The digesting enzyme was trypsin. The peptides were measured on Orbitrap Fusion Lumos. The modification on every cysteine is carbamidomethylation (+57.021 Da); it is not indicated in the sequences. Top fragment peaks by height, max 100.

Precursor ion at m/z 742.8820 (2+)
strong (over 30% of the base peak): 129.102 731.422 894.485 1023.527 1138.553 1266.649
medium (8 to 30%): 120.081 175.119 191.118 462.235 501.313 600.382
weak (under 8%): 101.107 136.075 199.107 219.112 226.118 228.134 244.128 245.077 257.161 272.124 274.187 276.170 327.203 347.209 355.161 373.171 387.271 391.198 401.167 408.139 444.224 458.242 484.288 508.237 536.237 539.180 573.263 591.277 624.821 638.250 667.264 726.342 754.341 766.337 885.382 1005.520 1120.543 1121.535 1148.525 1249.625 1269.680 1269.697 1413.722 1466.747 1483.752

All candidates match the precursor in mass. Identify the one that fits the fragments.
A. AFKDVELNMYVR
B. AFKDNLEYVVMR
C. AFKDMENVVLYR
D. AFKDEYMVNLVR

D = AFKDEYMVNLVR. Compare the matched b and y ions: 9 for A, 8 for B, 8 for C and 17 for D.

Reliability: firm
Fragment annotation:
* 101.107 = Imm-K
* 120.081 = Imm-F
* 136.075 = Imm-Y
* 175.119 = y1
* 191.118 = a2
* 219.112 = b2
* 228.134 = int. NL
* 244.128 = int. KD
* 245.077 = int. DE
* 257.161 = y2-17
* 274.187 = y2
* 276.170 = int. FK
* 327.203 = int. VNL
* 347.209 = b3
* 355.161 = int. KDE-18
* 373.171 = int. KDE
* 387.271 = y3
* 391.198 = int. FKD
* 408.139 = int. DEY
* 444.224 = b4-18
* 458.242 = int. MVNL
* 462.235 = b4
* 484.288 = y4-17
* 501.313 = y4
* 536.237 = int. KDEY
* 539.180 = int. DEYM
* 573.263 = b5-18
* 591.277 = b5
* 600.382 = y5
* 624.821 = y10-18^2
* 726.342 = a6
* 731.422 = y6
* 754.341 = b6
* 885.382 = b7
* 894.485 = y7
* 1005.520 = y8-18
* 1023.527 = y8
* 1120.543 = y9-18
* 1121.535 = y9-17
* 1138.553 = y9
* 1249.625 = y10-17
* 1266.649 = y10
* 1413.722 = y11